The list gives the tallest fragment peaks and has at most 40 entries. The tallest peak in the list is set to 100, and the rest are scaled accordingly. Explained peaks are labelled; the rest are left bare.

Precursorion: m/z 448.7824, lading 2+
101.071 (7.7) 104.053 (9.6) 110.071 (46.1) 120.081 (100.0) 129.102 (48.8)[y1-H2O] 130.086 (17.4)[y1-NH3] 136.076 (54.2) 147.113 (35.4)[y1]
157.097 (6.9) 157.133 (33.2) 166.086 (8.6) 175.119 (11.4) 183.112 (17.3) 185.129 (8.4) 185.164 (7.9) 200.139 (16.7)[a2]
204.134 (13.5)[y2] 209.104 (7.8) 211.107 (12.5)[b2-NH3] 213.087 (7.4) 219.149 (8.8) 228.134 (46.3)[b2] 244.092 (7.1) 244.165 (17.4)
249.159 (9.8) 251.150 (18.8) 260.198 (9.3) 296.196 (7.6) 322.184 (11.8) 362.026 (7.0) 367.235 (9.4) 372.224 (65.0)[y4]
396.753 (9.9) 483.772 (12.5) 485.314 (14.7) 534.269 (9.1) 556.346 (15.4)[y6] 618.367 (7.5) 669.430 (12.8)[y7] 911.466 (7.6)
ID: LNLAIPAGK [near certain, 99%]
Modified residues: none | Formula: C41H73N11O11 | Mass error: +1.3 ppm | Share of listed intensity explained: 36% | Cleavages seen: 5 of 8 | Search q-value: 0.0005 | Neutral mass: 895.550 Da

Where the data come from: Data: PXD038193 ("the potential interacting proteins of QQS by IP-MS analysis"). Source organism: Arabidopsis thaliana. Experimental condition: material: anthers; time: flower stage 12-15; genotype: wild type; extract: anti-FLAG immunoprecipitation. The digestion used trypsin. Instrument and fragmentation method: LTQ, HCD.